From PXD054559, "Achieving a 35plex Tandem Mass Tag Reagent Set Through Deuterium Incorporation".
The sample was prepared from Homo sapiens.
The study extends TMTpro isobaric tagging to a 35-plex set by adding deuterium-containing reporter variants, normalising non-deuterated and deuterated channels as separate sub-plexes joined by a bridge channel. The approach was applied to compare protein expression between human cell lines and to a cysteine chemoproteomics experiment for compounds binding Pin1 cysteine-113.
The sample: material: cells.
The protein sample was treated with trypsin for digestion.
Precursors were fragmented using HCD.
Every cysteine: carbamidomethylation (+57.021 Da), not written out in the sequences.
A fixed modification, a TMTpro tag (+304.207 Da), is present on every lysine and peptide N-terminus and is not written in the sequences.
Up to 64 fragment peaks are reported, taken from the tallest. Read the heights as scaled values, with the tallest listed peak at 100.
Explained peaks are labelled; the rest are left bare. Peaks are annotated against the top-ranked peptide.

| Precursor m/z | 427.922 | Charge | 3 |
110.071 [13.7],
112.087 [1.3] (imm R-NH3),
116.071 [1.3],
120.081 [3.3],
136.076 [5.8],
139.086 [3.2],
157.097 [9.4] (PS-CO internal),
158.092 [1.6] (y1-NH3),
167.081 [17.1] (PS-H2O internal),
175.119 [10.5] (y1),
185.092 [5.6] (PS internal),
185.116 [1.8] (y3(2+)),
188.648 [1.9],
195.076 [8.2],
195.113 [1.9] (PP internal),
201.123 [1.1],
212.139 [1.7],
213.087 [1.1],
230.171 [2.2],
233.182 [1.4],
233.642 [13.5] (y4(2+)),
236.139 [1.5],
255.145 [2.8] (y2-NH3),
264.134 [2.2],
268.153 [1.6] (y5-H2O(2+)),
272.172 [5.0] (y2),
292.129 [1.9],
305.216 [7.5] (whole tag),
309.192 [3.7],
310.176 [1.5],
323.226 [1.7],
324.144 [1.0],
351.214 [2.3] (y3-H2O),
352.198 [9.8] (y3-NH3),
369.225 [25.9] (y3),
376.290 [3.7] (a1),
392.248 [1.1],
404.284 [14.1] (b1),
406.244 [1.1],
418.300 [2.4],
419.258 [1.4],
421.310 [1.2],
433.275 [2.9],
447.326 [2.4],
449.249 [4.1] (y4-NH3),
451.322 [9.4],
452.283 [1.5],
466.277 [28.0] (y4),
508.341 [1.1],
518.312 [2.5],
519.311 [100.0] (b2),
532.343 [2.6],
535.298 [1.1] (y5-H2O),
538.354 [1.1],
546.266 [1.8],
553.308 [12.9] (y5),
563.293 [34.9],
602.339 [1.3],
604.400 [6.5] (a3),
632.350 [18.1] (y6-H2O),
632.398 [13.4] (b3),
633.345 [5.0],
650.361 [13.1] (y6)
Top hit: VDIPSPPPR
Posterior probability: 99%
Alternative assignments: n/a
Formula: C52[13C]7H97N13[15N]2O16 | Monoisotopic mass: 1280.7413 Da | Share of listed intensity explained: 72% | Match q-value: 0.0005 | Protein match: Kelch domain-containing protein 4 (KLHDC4, Q8TBB5) | Location: 110-118 | Organism: Homo sapiens